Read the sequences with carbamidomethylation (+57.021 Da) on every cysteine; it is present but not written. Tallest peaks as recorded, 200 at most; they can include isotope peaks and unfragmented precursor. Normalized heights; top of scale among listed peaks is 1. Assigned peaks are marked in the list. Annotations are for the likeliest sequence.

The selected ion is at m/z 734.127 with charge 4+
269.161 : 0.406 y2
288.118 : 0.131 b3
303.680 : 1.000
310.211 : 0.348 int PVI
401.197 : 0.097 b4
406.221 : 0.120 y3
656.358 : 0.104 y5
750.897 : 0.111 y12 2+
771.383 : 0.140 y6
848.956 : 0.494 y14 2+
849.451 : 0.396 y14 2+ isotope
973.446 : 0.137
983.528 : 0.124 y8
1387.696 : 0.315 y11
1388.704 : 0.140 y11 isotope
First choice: TGELMQFTTEVPVIFQEVLDHLHHL, 0.90
Modifications: none; Theoretical neutral mass: 2932.4793 Da; Intensity explained: 72%; Bond coverage: 10 of 24; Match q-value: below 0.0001; Protein: Pseudouridine synthase (IGS65_003860, A0AAX1K4J8); Position in protein: 272-296; Organism: Streptococcus mutans; Order not shown by the fragments: T1-E3, M5-V11, P12-V13, F15-E17, V18-L19, H21-L22, H24-L25

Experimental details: The sample was taken from Streptococcus mutans serotype C. Sample conditions: material: cytoplasmic membrane; medium: Terleckyj defined medium; genotype: wild type. Proteolysis was carried out with trypsin. Acquisition instrument: Q Exactive HF.